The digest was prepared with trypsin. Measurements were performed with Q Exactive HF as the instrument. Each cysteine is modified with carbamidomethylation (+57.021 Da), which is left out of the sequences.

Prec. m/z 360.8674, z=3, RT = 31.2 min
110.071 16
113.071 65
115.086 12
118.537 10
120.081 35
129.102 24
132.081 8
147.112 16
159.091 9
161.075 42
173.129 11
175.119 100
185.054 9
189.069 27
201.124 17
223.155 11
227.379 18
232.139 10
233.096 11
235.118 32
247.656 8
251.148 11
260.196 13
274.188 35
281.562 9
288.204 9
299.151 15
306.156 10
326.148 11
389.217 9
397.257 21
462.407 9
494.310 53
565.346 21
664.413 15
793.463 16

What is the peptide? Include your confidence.
VGMEVAPHLK
Confidence in the match: 99%

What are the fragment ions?
- 494.310: y4
- 129.102: a2
- 397.257: y3
- 565.346: y5
- 147.112: y1
- 110.071: imm(H)
- 793.463: y7
- 664.413: y6
- 260.196: y2
- 306.156: internal APH
- 247.656: y4++

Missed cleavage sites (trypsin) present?
Count: 0.

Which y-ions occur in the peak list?
y1, y2, y3, y4, y5, y6 and y7.

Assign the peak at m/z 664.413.
The ion y6 accounts for m/z 664.413: the last 6 residues (VAPHLK), charge 1+.